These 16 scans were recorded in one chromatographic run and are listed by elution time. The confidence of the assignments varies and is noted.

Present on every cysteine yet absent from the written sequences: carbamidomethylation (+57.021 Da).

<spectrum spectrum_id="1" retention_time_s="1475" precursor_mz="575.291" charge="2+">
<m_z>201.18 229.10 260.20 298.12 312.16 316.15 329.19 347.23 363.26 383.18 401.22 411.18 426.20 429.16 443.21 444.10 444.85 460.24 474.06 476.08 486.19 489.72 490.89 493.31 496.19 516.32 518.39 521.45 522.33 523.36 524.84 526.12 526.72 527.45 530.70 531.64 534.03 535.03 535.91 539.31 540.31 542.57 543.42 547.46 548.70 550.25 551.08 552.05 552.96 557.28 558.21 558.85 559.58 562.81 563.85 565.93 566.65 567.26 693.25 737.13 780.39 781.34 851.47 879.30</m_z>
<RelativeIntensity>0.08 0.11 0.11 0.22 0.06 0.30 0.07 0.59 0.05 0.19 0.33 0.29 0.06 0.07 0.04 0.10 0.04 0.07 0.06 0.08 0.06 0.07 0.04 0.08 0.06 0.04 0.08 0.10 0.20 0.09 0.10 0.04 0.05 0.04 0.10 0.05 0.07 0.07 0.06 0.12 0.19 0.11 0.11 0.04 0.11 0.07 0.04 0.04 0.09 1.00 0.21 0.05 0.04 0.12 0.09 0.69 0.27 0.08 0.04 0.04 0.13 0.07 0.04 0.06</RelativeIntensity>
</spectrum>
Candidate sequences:
1) AVVVSSAECAR at M+1 85%
2) something else 15%
Cleavages seen: 5 of 10
Labelled peaks: y2-NH3 at 229.10, y6²⁺ at 347.23, y10²⁺ at 539.31, b6 at 543.42, precursor-H2O²⁺ at 565.93, y6 at 693.25, y7 at 780.39, y7 iso1 at 781.34, y8 at 879.30

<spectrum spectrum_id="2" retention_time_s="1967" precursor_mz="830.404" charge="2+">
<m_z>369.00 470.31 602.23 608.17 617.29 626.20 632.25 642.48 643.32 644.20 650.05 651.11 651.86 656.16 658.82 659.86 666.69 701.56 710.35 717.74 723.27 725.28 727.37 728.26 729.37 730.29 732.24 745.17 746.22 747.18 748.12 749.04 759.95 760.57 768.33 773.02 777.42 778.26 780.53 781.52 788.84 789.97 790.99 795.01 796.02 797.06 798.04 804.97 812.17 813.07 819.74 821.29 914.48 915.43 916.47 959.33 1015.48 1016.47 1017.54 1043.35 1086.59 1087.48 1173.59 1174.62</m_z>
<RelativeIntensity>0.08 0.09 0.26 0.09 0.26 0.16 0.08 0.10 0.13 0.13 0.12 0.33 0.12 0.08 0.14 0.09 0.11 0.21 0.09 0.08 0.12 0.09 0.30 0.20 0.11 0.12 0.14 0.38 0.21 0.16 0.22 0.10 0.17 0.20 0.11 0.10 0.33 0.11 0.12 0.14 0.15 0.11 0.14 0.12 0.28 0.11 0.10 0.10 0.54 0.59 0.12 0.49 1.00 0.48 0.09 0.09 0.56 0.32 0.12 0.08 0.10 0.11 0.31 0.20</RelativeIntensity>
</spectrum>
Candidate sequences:
1) EEQVSATPTVDAGQAR at M+1 90%
Cleavages seen: 5 of 15
Labelled peaks: y6 at 617.29, b6-H2O at 626.20, b7-H2O at 727.37, precursor-H2O²⁺ at 821.29, y9 at 914.48, y9 iso1 at 915.43, y10 at 1015.48, y10 iso1 at 1016.47, y11 at 1086.59, y12 at 1173.59, y12 iso1 at 1174.62

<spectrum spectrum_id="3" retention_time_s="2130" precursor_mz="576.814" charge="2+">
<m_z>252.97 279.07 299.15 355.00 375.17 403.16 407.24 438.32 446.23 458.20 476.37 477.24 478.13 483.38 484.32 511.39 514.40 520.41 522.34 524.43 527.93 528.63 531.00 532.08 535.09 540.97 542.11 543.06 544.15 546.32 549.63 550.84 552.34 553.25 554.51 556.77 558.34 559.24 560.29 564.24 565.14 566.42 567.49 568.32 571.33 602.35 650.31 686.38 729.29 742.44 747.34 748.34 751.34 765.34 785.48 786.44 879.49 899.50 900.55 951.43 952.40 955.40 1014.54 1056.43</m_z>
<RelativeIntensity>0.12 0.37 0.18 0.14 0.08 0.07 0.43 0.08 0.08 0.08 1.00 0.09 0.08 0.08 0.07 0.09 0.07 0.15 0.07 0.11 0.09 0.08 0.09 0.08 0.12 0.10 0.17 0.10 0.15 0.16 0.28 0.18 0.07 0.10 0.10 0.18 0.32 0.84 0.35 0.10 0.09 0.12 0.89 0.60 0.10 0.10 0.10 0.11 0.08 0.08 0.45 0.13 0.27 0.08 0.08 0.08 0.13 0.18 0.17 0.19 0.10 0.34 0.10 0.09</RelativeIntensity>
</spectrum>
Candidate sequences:
1) HDNVDIAVIR at M+1 99%
Cleavages seen: 7 of 9
Labelled peaks: b2 at 252.97, a4 at 438.32, y4 at 458.20, b5-NH3 at 564.24, precursor-H2O²⁺ at 567.49, y5 at 571.33, y6 at 686.38, b7-H2O at 747.34, b7 at 765.34, y7 at 785.48, y8 at 899.50, y9 at 1014.54

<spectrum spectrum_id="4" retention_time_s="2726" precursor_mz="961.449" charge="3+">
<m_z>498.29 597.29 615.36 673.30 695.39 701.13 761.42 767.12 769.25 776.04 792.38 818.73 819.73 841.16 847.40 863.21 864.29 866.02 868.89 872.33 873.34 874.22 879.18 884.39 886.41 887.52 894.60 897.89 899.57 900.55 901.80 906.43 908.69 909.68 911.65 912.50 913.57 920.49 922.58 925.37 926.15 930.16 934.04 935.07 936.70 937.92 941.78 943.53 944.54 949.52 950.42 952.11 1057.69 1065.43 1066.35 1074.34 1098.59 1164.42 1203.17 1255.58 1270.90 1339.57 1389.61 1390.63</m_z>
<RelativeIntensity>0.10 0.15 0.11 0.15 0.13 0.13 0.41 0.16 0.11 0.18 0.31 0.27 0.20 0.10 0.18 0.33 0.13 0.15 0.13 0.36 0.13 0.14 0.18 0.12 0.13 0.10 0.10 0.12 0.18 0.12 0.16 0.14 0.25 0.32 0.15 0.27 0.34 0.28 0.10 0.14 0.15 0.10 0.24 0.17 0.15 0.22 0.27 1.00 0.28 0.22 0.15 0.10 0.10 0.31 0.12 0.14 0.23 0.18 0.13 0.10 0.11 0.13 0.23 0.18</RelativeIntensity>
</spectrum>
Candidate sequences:
1) VLQCLSGQGLTSSGGSGQVGSEGGNSSGASR at M+1 80%
2) VLQ(+0.98)CLSGQGLTSSGGSGQVGSEGGNSSGASR 10%
The extra dalton could be deamidation or an isotope peak.
Labelled peaks (best match): b5-NH3 at 597.29, b16²⁺ or y18-H2O²⁺ at 767.12, y18²⁺ at 776.04, y9 at 792.38, y20²⁺ at 863.21, b8 at 886.41, y21²⁺ at 913.57, b9-H2O at 925.37, b9 at 943.53, b9 iso1 at 944.54, y12 at 1065.43, y12 iso1 at 1066.35, b23²⁺ at 1074.34, y13 at 1164.42, b26²⁺ at 1203.17

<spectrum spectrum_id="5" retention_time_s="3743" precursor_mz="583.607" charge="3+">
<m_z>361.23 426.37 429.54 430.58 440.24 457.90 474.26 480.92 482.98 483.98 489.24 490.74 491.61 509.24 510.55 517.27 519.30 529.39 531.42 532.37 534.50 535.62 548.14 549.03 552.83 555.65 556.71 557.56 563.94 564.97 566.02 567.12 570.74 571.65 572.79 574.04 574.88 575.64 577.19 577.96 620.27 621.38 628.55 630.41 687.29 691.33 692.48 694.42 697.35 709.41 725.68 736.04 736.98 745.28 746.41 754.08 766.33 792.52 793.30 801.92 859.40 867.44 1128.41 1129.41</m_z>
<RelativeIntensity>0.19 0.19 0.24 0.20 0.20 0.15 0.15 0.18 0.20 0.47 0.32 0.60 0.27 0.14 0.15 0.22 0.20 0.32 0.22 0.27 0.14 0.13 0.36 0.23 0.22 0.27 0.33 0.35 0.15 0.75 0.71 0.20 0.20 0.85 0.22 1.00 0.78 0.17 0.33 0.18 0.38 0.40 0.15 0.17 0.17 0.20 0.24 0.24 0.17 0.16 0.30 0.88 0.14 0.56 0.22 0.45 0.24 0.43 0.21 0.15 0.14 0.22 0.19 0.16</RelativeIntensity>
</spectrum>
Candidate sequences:
1) YPYTGSLDCAMQTLK at M+1 99%
Cleavages seen: 7 of 14
Labelled peaks: y3 at 361.23, y7²⁺ at 426.37, y8²⁺ at 483.98, y4 at 489.24, b9²⁺ at 529.39, b10²⁺ at 564.97, precursor-H2O³⁺ at 577.19, y5 at 620.27, b11-H2O²⁺ at 621.38, b11²⁺ at 630.41, y6 at 691.33, b12²⁺ at 694.42, b13²⁺ at 745.28, b10 at 1128.41, b10 iso1 at 1129.41

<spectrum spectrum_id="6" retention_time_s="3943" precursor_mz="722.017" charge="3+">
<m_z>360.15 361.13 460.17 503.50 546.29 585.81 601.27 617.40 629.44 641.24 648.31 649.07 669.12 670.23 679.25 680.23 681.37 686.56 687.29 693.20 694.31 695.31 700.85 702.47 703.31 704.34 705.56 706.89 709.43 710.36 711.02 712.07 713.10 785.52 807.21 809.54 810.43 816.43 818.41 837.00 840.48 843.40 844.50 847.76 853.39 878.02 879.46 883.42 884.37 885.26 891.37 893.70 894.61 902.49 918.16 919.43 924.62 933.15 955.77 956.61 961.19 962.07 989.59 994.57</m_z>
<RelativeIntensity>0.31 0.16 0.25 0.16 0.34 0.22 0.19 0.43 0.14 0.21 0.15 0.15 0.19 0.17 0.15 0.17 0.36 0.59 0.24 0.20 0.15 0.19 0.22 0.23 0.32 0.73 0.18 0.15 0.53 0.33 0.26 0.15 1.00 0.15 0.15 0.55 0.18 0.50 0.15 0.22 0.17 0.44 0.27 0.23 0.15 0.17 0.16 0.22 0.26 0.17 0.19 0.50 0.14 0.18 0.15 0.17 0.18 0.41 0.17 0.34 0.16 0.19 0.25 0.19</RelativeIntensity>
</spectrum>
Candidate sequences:
1) NALGLDAEVSEAGENFSVGQR at M+1 80%
2) something else 20%
Labelled peaks: y3 at 360.15, y5 at 546.29, b12²⁺ at 585.81, y6 at 693.20, b16²⁺ at 809.54, b9 at 883.42, b18-H2O²⁺ at 893.70, b18²⁺ at 902.49, y18²⁺ at 933.15, y19²⁺ at 989.59

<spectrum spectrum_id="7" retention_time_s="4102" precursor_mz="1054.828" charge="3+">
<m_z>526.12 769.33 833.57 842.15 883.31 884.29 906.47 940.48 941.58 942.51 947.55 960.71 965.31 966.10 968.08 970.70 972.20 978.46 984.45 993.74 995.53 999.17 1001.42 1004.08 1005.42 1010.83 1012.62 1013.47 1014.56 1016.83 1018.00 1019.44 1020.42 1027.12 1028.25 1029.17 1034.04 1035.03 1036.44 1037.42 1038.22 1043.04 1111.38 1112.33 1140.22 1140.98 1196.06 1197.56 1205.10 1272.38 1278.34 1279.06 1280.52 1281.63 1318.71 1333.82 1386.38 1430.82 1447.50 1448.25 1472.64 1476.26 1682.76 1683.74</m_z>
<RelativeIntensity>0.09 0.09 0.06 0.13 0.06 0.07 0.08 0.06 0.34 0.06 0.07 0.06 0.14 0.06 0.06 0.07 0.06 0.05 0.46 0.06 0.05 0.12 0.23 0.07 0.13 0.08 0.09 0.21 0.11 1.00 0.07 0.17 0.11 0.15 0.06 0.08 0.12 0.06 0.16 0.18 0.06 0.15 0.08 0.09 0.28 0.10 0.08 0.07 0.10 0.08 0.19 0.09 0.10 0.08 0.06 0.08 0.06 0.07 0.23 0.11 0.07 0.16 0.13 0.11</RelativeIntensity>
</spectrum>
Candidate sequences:
1) NPGPLQFEGPGADAKPISLCVEDQDYMGR at M+1 99%
Cleavages seen: 16 of 28
Labelled peaks: y4 at 526.12, y6 at 769.33, y14²⁺ at 842.15, b8 at 883.31, y7 at 884.29, b9 at 940.48, y16²⁺ at 941.58, y26³⁺ at 965.31, y27³⁺ at 984.45, y8-H2O at 995.53, y17²⁺ at 999.17, y8 at 1013.47, y8 iso1 at 1014.56, y28³⁺ or b20-H2O²⁺ at 1016.83, b10-H2O at 1019.44, b10-H2O iso1 at 1020.42, b10 at 1037.42, y20²⁺ at 1111.38, y9 at 1112.33, y21²⁺ at 1140.22, y10 at 1272.38, y23²⁺ at 1278.34, b13 at 1280.52, b13 iso1 at 1281.63, b25²⁺ at 1318.71, y26²⁺ at 1447.50, y12 at 1472.64, y14 at 1682.76, y14 iso1 at 1683.74

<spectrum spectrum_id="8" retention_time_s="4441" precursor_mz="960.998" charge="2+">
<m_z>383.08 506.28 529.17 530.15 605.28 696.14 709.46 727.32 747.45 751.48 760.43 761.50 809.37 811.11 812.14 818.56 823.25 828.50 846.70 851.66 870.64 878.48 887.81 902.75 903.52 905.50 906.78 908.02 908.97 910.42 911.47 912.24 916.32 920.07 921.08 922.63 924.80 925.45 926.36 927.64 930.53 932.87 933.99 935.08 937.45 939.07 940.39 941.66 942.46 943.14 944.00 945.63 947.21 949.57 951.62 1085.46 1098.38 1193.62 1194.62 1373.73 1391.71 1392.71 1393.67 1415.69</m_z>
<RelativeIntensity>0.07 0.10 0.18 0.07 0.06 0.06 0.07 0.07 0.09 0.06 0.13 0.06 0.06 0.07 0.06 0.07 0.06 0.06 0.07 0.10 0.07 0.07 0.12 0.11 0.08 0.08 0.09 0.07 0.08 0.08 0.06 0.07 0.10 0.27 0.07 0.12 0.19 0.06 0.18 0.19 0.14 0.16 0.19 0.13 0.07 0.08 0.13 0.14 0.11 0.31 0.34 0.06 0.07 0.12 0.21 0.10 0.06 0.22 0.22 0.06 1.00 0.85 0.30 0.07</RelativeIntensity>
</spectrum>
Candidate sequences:
1) IDTAQPTPDYAAAVAFLR at M+1 99%
Cleavages seen: 8 of 17
Labelled peaks: b4-H2O at 383.08, y4 at 506.28, b5 at 529.17, b5 iso1 at 530.15, y5 at 605.28, b7-H2O at 709.46, b7 at 727.32, y7 at 747.45, y14²⁺ at 760.43, y8 at 818.56, y16²⁺ at 846.70, precursor-H2O²⁺ at 951.62, b10-NH3 at 1085.46, y11 at 1193.62, y13-H2O at 1373.73, y13 at 1391.71, y13 iso1 at 1392.71

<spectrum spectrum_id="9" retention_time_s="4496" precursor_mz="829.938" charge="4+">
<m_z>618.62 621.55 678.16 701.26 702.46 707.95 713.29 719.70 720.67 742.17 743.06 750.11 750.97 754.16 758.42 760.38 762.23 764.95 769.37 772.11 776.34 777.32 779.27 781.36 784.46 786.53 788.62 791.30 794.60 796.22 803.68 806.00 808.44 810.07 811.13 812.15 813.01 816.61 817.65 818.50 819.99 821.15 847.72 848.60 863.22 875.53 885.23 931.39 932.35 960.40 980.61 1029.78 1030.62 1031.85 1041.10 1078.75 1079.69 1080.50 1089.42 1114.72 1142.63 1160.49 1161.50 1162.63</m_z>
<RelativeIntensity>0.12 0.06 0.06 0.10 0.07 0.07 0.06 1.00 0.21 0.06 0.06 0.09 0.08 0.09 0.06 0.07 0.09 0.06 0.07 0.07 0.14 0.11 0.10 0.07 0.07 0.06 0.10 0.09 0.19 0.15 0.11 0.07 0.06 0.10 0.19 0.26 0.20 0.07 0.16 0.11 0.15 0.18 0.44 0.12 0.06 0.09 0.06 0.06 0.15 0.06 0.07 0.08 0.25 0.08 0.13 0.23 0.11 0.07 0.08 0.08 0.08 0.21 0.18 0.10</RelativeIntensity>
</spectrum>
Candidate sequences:
1) VGTYIELPSEAPPVIEDNRPPPGWPSSGIIK at M+1 90%
Cleavages seen: 7 of 30
Labelled peaks: y7 at 701.26, y20³⁺ at 719.70, b7-H2O at 758.42, b7 at 776.34, y15²⁺ at 811.13, y24³⁺ at 847.72, y16²⁺ at 875.53, y17²⁺ or a9 at 932.35, b9 at 960.40, b19²⁺ at 1041.10, y20²⁺ at 1078.75, b10 or b20²⁺ at 1089.42, b11 at 1160.49, b11 iso1 at 1161.50

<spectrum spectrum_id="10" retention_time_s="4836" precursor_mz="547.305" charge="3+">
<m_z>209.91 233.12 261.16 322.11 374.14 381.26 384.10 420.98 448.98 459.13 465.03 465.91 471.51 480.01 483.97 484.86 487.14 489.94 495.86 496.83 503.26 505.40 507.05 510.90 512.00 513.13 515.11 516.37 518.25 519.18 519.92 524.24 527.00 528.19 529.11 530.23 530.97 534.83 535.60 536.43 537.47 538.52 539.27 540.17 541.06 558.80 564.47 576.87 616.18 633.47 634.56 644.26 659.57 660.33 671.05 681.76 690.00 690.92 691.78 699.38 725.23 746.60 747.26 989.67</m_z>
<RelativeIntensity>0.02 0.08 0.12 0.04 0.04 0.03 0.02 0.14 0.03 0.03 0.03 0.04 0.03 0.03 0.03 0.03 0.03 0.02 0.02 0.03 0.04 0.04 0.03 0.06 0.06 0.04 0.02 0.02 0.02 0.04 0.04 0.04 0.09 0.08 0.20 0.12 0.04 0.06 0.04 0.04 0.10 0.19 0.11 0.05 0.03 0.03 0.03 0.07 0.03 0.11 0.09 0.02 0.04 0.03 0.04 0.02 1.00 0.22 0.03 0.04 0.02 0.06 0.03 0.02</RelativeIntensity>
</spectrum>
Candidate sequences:
1) FLLLRPDLFSDFR at M+1 99%
Cleavages seen: 6 of 12
Labelled peaks: a2 at 233.12, b2 at 261.16, y2 at 322.11, b3 at 374.14, b8²⁺ at 484.86, b4 at 487.14, y4 at 524.24, y9²⁺ at 576.87, y10²⁺ at 633.47, y11²⁺ at 690.00

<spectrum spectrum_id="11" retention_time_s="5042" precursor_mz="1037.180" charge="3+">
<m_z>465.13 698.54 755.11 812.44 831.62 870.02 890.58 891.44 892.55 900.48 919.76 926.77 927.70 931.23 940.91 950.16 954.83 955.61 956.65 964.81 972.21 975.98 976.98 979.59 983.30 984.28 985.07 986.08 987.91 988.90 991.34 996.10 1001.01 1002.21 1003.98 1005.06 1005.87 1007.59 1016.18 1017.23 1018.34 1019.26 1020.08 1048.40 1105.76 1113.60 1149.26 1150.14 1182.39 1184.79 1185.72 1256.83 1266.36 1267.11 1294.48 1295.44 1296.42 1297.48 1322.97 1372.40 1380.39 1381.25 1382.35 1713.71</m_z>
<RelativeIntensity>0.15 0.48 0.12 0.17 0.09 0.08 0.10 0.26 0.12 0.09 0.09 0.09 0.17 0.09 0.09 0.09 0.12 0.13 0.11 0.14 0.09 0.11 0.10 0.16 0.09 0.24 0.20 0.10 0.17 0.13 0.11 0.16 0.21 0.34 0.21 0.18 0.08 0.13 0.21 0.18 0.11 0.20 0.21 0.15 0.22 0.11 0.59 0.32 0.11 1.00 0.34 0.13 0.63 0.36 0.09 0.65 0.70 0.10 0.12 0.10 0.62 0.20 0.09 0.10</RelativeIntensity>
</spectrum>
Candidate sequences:
1) YWDLYASDELNDDLPGHLLTYPVAVTK at M+1 99%
Cleavages seen: 12 of 26
Labelled peaks: b3 at 465.13, y13²⁺ at 698.54, y14²⁺ at 755.11, b6 or y15²⁺ at 812.44, y16²⁺ at 870.02, y9 at 991.34, y19²⁺ at 1048.40, y20²⁺ at 1105.76, y21²⁺ at 1149.26, y22²⁺ at 1184.79, y23²⁺ at 1266.36, b22²⁺ at 1296.42, y24²⁺ at 1322.97, y25²⁺ at 1380.39, b14 at 1713.71

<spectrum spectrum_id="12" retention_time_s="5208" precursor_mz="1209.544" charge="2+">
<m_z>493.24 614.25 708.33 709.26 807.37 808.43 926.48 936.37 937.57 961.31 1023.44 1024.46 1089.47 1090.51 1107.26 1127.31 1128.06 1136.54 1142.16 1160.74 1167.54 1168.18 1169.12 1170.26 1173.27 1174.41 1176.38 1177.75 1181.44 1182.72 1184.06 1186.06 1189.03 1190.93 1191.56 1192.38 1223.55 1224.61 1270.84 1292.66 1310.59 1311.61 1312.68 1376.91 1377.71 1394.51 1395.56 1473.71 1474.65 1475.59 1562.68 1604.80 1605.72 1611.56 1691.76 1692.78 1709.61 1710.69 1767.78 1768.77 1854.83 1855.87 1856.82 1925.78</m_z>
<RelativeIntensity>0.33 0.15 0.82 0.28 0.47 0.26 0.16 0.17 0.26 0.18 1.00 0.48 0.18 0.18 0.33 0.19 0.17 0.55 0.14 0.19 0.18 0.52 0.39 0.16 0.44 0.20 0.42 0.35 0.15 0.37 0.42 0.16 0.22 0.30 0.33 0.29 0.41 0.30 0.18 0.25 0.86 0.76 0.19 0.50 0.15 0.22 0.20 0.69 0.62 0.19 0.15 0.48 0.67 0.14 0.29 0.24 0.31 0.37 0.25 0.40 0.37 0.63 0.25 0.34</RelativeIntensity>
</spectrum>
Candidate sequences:
1) GFSTGLSYMYSSLSEVSQWCK at M+1 99%
Cleavages seen: 13 of 20
Labelled peaks: y3 at 493.24, y5 at 708.33, y5 iso1 at 709.26, y6 at 807.37, y6 iso1 at 808.43, b9-H2O at 926.48, y7 at 936.37, y8 at 1023.44, y8 iso1 at 1024.46, b10-H2O at 1089.47, y19²⁺ at 1107.26, y9 at 1136.54, y10 at 1223.55, y10 iso1 at 1224.61, y11-H2O at 1292.66, y11 at 1310.59, y11 iso1 at 1311.61, b13 at 1394.51, b13 iso1 at 1395.56, y12 at 1473.71, y12 iso1 at 1474.65, y13 at 1604.80, b16-H2O at 1691.76, b16-H2O iso1 at 1692.78, y14 at 1767.78, y15 at 1854.83

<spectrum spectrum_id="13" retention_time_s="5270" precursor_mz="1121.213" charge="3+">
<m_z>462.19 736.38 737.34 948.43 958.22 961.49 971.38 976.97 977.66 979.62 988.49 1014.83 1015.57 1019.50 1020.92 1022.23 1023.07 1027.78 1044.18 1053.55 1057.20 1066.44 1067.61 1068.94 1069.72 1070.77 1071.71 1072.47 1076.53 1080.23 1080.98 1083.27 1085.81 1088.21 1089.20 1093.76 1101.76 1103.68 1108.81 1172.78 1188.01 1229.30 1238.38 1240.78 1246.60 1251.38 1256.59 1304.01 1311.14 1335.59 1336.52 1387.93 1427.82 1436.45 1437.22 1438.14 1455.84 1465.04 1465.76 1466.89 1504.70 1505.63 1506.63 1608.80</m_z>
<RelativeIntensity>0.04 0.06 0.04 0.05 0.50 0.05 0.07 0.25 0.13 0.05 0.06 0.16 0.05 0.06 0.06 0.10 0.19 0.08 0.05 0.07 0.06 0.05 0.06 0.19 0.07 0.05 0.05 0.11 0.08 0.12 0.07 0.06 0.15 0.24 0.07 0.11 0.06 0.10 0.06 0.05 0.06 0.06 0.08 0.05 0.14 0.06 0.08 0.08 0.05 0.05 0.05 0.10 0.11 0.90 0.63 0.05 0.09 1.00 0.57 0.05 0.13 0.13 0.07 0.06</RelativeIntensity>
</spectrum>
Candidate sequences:
1) VGYIGPPADFN(+0.98)YDTWHLGTGPDTLVEIAEGR 35%
2) VGYIGPPADFNYDTWHLGTGPDTLVEIAEGR at M+1 10%
3) something else 55%
The extra dalton could be deamidation or an isotope peak.
Labelled peaks (best match): y26³⁺ at 958.22, y18²⁺ at 976.97, y28³⁺ at 1014.83, b19²⁺ at 1053.55, y30³⁺ at 1088.21, b22²⁺ at 1188.01, y22²⁺ at 1246.60, y12 at 1256.59, y23²⁺ at 1304.01, y25²⁺ at 1387.93, y26-H2O²⁺ at 1427.82, y26²⁺ at 1436.45, y27²⁺ at 1465.04

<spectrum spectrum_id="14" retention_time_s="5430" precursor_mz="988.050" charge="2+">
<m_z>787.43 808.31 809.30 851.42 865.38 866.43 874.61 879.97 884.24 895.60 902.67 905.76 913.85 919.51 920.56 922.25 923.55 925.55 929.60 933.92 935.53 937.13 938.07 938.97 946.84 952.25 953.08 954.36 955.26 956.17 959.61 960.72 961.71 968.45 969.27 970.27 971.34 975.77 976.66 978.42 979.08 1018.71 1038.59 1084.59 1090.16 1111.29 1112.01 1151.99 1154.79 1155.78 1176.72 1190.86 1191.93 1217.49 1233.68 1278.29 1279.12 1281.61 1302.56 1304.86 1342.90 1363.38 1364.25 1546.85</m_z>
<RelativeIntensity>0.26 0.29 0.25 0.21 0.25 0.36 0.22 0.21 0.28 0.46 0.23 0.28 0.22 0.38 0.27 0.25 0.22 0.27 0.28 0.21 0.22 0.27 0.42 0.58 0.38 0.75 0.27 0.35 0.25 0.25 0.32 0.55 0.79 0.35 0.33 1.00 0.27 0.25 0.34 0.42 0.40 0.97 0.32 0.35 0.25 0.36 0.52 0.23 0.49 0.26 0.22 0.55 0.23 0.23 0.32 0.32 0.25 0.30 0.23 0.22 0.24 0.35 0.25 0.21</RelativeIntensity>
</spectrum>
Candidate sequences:
1) IGGTVLEATNVLAEAFAVAK at M+1 45%
2) something else 55%
Labelled peaks: y9 at 919.51, y9 iso1 at 920.56, precursor-H2O²⁺ at 978.42, y10 at 1018.71, y12 at 1233.68, y13 at 1304.86, y15 at 1546.85

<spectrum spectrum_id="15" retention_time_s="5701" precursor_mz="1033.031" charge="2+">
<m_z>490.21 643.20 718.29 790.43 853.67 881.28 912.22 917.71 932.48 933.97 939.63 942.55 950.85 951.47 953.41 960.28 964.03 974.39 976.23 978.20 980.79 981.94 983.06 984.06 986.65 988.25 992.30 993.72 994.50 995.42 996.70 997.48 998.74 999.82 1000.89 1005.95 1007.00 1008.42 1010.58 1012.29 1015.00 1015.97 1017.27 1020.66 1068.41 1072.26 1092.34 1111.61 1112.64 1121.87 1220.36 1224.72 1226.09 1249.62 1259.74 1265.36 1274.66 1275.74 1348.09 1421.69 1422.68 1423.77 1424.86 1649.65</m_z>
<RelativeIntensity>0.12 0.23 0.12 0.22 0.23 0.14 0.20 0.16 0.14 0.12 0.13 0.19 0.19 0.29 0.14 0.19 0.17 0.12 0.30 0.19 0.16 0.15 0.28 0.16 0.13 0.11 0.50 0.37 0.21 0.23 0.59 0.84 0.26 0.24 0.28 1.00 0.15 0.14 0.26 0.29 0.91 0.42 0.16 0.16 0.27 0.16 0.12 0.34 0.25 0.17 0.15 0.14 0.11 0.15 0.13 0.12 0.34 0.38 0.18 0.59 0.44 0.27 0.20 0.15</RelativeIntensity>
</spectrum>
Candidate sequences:
1) AEDVEVFYDPGELLAGLVK at M+1 80%
2) something else 20%
Labelled peaks: b6 at 643.20, b7 at 790.43, y17²⁺ at 932.48, b8 at 953.41, y10 at 996.70, y18²⁺ at 997.48, b9 at 1068.41, y11 at 1111.61, y11 iso1 at 1112.64, y12 at 1274.66, y13 at 1421.69, y13 iso1 at 1422.68

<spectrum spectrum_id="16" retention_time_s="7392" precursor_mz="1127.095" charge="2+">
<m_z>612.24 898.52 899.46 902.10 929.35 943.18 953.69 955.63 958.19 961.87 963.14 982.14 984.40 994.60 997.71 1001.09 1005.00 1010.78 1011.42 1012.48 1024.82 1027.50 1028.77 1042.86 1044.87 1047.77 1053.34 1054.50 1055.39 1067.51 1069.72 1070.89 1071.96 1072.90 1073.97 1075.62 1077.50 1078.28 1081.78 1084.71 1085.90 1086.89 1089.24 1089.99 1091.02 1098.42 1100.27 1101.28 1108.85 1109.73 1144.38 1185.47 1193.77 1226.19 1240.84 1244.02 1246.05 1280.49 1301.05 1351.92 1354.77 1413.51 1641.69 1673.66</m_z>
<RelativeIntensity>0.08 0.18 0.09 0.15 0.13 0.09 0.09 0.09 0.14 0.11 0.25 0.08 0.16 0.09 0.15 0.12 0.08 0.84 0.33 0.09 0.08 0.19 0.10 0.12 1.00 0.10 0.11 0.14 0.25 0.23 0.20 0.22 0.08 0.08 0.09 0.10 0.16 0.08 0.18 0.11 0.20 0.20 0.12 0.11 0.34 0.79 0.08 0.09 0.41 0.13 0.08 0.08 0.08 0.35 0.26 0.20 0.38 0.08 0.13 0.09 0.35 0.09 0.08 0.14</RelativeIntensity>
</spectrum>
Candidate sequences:
1) IAQDAITGGAIATAVEFINYLT at M+1 55%
2) something else 45%
Labelled peaks: b6 at 612.24, b10 at 898.52, b11-NH3 at 994.60, b11 at 1011.42, b11 iso1 at 1012.48, y9 at 1069.72, y12 at 1354.77

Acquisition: The enzyme used for digestion was trypsin. The experiment used CID for fragmentation. The fragment scans are low resolution (about ±0.5 m/z).